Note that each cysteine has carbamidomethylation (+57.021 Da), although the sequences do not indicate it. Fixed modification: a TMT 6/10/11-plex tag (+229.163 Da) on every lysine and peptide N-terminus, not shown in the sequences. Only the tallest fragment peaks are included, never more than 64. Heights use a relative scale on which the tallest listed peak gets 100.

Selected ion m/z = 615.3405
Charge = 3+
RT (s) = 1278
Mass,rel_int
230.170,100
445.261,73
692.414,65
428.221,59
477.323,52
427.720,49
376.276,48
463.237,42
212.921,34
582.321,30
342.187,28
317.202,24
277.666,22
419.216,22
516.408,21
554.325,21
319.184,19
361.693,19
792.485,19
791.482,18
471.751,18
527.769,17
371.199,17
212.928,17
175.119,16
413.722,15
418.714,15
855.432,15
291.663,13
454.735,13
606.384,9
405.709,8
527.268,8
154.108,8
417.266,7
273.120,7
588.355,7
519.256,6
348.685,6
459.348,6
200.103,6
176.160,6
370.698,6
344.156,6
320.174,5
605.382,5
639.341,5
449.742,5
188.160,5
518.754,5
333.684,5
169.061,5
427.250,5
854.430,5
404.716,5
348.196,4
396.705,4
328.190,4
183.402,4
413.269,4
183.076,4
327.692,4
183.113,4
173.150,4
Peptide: SQHTGNAQVSQTK
Assignment confidence: confident, 99%
Precursor error: +2.3 ppm; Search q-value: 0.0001; Protein's organism: Mus musculus; Measured neutral mass: 1843.000 Da; Stretches of unproven order: none
Labelled peaks: 200.103 [int. AQ], 230.170 [cleaved tag], 273.120 [int. TGN], 291.663 [b3++], 317.202 [b1], 342.187 [b4++], 344.156 [int. TGNA], 361.693 [b5-H2O++], 370.698 [b5++], 376.276 [y1], 417.266 [a2], 418.714 [b6-H2O++], 427.250 [b2-H2O], 427.720 [b6++], 445.261 [b2], 463.237 [b7++], 477.323 [y2], 518.754 [b8-NH3++], 519.256 [b8-NH3++ isotope], 527.268 [b8++], 554.325 [a3], 582.321 [b3], 588.355 [y3-NH3], 605.382 [y3], 692.414 [y4], 791.482 [y5], 854.430 [b6]

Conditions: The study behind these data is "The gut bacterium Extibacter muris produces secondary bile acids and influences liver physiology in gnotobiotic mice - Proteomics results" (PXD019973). Species sampled: Mus musculus. The sample: material: liver. Enzyme: trypsin. Instrument used: Q Exactive HF.